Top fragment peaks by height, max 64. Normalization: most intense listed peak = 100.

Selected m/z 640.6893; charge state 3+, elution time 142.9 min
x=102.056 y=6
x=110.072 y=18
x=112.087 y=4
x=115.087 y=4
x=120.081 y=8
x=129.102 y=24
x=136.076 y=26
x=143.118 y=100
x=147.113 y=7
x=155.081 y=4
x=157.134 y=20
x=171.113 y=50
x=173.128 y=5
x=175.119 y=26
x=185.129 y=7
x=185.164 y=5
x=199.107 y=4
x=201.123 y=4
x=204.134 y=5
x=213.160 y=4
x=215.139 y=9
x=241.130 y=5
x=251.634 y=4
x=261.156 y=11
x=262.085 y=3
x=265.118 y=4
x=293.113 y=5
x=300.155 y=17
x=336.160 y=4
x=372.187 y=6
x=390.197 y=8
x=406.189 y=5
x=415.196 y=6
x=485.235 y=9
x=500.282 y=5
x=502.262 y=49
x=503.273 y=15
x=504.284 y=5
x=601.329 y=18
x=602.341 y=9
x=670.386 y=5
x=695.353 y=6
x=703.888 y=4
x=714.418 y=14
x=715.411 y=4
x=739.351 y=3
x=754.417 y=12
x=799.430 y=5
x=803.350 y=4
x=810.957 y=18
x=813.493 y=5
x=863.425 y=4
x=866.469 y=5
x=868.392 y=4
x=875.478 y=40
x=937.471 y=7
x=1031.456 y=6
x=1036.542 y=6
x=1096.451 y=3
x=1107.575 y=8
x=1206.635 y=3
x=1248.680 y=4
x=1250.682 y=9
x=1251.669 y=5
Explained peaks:
  102.056 E immonium
  112.087 R-NH3 immonium
  143.118 a2
  155.081 internal PG
  171.113 b2
  175.119 y1
  185.164 internal VL-CO
  199.107 internal PT
  213.160 internal VL
  215.139 internal IT
  251.634 y4++
  300.155 b3
  485.235 y4-NH3
  500.282 internal EITR
  502.262 y4
  601.329 y5
  670.386 b6
  703.888 y13++
  714.418 y6
  754.417 y14++
  810.957 y15++
  813.493 y7
  866.469 y16-H2O++
  875.478 y16++
  1107.575 b11
  1206.635 b12
  1250.682 y12
Interpretation: AVEITRPGGPEVLVPTER
Match probability: 99%
Modifications: none; Calculated mass: 1919.0476 Da; Precursor mass error: -0.8 ppm; Intensity explained: 62%; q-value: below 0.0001; Taxon: Bordetella bronchiseptica; Neutral mass: 1919.046 Da; Order taken from the database: A1-V2, P7-E11, P15-E17

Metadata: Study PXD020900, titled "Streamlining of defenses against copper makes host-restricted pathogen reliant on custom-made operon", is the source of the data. Organism of origin: Bordetella bronchiseptica. French press lysis; ultracentrifugation into soluble and insoluble fractions; short SDS-PAGE stacking, one gel slice per sample, in-gel trypsin digestion; nanoLC C18 500 mm, 170 min gradient; Q Exactive HCD top-15 DDA. Recorded for this sample: material: cells; medium: Stainer-Scholte medium. Digestion: trypsin. Acquisition was done on Q Exactive.